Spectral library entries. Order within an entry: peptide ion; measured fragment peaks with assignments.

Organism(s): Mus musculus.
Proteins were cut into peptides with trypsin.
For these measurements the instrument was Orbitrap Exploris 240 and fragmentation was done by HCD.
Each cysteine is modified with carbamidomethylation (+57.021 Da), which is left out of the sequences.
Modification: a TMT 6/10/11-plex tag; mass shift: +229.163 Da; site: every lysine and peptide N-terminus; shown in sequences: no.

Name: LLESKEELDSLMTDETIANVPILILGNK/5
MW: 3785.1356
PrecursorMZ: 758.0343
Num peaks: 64
120.081 7
136.076 5
149.045 5
183.149 14 int PI-CO
186.087 12 int AN
199.180 4 int IL-CO
211.144 14 int PI
217.082 4 int ES
227.175 4 int IL
227.597 7
230.170 18 intact tag
245.077 5 int DE
281.051 4
285.155 4 int ANV
299.062 11
299.171 6 int IAN
324.228 19 int PIL
343.254 5 b1
346.124 7 int TDE
359.028 6
370.245 4
376.275 20 y1
415.036 4
429.161 4
437.311 6 int PILI
490.319 26 y2
515.340 6 b5^2+
530.313 4 y3-NH3
534.971 4
547.340 100 y3
579.859 9 b6^2+
627.402 4
644.381 20 b7^2+
660.424 43 y4
700.924 5 b8^2+
753.398 4
759.734 5
765.067 4
773.508 12 y5
787.428 6
792.948 25 b10-H2O^2+
797.092 4
801.952 38 b10^2+
844.499 7
849.489 10 b11-H2O^2+
849.989 18 b11-NH3^2+
858.495 43 b11^2+
864.999 3
886.592 6 y6
891.812 5
897.812 4
924.016 20 b12^2+
965.529 4 b13-H2O^2+
974.539 8 b13^2+
975.039 12 b13^2+ isotope
1032.051 13 b14^2+
1032.555 22 b14^2+ isotope
1096.574 6 b15^2+
1096.729 20 y8
1129.593 5
1138.096 18 b16-H2O^2+
1147.100 7 b16^2+
1178.618 4
1240.651 3
Estimated confidence: 99%

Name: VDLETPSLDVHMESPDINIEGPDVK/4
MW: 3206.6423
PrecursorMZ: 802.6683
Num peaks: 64
110.071 100 imm(H)
120.081 42
136.076 35
155.081 14 int GP
159.091 14
175.119 17
185.092 11 int PS
200.139 9 int IN-CO
210.025 19
213.087 17 int PD
226.118 11
228.134 9 int IN
230.169 56 intact tag
270.108 13 int GPD
285.039 8
297.155 8
329.238 8 b1
334.718 13
343.255 7
344.215 18 y4^2+
376.275 94 y1
413.203 10 int PSLD
440.214 9 int PDIN
444.265 8 b2
447.312 7
463.310 9
473.329 10
475.344 50 y2
489.358 13
590.369 29 y3
668.429 13
673.400 10
674.403 15
677.359 8
686.392 23 b4
687.427 30 y4
716.365 7
718.385 23 b11^2+
744.444 51 y5
772.479 9
774.438 7
781.510 11
783.903 14 b12^2+
786.485 7
787.439 29 b5
831.515 7
848.424 27 b13^2+
855.477 16 y6-H2O
873.487 25 y6
882.938 10 b14-H2O^2+
888.474 7
891.940 25 b14^2+
901.026 11
902.025 19
952.537 11
997.981 49 b16^2+
1004.037 8
1041.024 7
1054.526 7 b17^2+
1064.574 9
1111.545 15 b18^2+
1193.617 11
1199.635 31 b9
1298.701 25 b10
Estimated confidence: 99%

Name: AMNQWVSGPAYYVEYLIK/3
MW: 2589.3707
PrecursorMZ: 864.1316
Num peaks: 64
110.071 9
115.086 4
120.081 17
136.076 63 imm(Y)
141.102 8 int PA-CO
155.081 10 int GP
159.091 41 imm(W)
169.097 18 int PA
186.124 4
226.119 13 int GPA
229.118 10 int VE
230.170 35 intact tag
235.143 10 int YV-CO
242.113 10 int SGP
249.159 6
263.138 6 int YV
285.156 8
299.139 7 int YY-CO
304.165 6
313.150 18 int SGPA
327.133 5 int YY
332.160 9 int PAY
376.275 100 y1
392.182 7 int YVE
422.204 5
430.717 10
431.192 4
431.220 13
432.248 8 b2
448.219 6
458.204 6
467.228 4
476.214 6
480.253 13
483.771 4
489.359 94 y2
543.273 16
546.290 15 b3
563.317 7
600.805 6
602.443 54 y3
621.267 5
627.319 4
627.820 4
636.323 5
646.354 11 a4
674.349 76 b4
765.506 40 y4
829.518 4
830.440 7
832.434 16 a5
860.428 62 b5
876.539 6 y5-H2O
894.550 36 y5
931.502 5 a6
959.496 71 b6
993.618 22 y6
1028.519 6 b7-H2O
1046.529 29 b7
1085.539 9 b8-H2O
1103.549 42 b8
1156.679 13 y7
1271.641 15 b10
1434.707 10 b11
Estimated confidence: 99%

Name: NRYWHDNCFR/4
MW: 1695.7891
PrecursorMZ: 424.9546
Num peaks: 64
110.071 37 imm(H)
112.087 5 imm(R-NH3)
115.086 4
120.081 14 imm(F)
133.043 7 imm(C(cam))
136.076 9 imm(Y)
158.092 8 y1-NH3
159.091 5 imm(W)
173.128 7
173.149 5
175.119 37 y1
176.159 4
200.131 4
213.087 5
222.102 13
228.162 54
230.169 57 intact tag
237.167 17
250.660 4 b2^2+
276.688 10
315.259 6
319.646 4
320.178 67
322.187 11 y2
332.191 5 b3^2+
343.254 13
348.199 13
367.852 8 b6^3+
368.245 5
369.216 11
376.275 40
380.241 8
392.765 28
411.235 12
420.948 4
455.318 10
465.790 9
472.297 8
473.328 47
479.764 12
480.291 5
482.217 12 y3
483.286 5 b2-NH3
483.312 10
489.357 4
490.307 9
493.761 7 b5^2+
494.287 14
505.318 21
550.829 5
551.275 11 b6^2+
558.820 12
559.321 17
559.822 18
560.326 19
588.356 6
596.261 10 y4
608.295 5 b7^2+
618.402 18
673.417 6
689.443 54
690.443 90
692.445 100
711.286 8 y5
Estimated confidence: 99%